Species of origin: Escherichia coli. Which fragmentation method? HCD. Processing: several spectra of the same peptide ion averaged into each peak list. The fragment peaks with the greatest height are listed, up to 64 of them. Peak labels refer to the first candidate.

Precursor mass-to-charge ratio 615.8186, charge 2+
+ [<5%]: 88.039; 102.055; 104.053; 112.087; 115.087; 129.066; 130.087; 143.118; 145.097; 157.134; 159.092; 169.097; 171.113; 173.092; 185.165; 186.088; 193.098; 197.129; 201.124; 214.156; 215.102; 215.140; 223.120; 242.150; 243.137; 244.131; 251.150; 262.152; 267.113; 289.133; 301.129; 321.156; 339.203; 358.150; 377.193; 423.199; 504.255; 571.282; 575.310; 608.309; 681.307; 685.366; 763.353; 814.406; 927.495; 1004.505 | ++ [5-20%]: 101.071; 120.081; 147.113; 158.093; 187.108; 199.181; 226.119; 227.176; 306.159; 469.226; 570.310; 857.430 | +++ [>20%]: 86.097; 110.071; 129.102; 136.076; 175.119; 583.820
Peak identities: {"immonium L/I": 86.10, "immonium E": 102.06, "immonium M": 104.05, "immonium R-17": 112.09, "immonium F": 120.08, "immonium Y": 136.08, "y1-17": 158.09, "y1": 175.12, "y2-17": 321.16, "parent-64^2+": 583.82, "y5": 685.37, "b6-17": 763.35, "y6": 814.41, "y7": 927.50}
Sequence: M[Oxidation]RLEFSIYR
Confidence in the match: 99%
Modifications: oxidation on M1; Theoretical neutral mass: 1229.6227 Da; Backbone bonds with an ion: 4 of 8; Protein match: Succinate dehydrogenase iron-sulfur subunit (sdhB, P07014); Order not fixed by the main ion series: M1-R2, F5-Y8